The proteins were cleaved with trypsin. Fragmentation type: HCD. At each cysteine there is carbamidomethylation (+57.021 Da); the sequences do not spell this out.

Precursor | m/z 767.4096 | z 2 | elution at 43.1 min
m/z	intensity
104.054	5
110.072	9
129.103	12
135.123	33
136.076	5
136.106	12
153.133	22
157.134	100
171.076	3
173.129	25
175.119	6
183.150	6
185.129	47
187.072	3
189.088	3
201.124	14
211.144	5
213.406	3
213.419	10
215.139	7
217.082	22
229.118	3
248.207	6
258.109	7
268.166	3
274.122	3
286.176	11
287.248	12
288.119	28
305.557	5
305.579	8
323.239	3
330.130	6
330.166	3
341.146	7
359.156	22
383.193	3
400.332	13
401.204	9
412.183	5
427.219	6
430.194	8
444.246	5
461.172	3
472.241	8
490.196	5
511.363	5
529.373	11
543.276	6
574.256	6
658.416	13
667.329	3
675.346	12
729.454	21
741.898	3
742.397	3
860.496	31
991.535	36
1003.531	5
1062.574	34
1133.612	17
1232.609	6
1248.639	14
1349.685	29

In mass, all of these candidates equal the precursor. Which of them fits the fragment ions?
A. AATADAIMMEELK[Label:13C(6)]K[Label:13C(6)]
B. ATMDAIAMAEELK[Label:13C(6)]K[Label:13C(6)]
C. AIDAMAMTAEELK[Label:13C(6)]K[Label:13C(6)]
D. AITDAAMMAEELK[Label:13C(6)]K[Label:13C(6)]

The answer is D.

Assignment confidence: confident, 99%
Peaks accounted for: immonium M (104.054), y1-H2O (135.123), y1-NH3 (136.106), y1 (153.133), a2 (157.134), b2 (185.129), internal DA (187.072), internal TD-CO (189.088), internal IT (215.139), internal TD (217.082), internal LK[Label:13C(6)] (248.207), internal DAA (258.109), b3-H2O (268.166), internal AAM (274.122), b3 (286.176), y2 (287.248), internal TDA (288.119), internal AEE (330.130), internal ITD (330.166), internal TDAA (359.156), b4-H2O (383.193), y3 (400.332), b4 (401.204), a5 (444.246), internal MAEE (461.172), b5 (472.241), y4-H2O (511.363), y4 (529.373), b6 (543.276), y5 (658.416), y12²⁺ (675.346), y6 (729.454), y7 (860.496), y8 (991.535), y9 (1062.574), y10 (1133.612), y11 (1248.639), y12 (1349.685)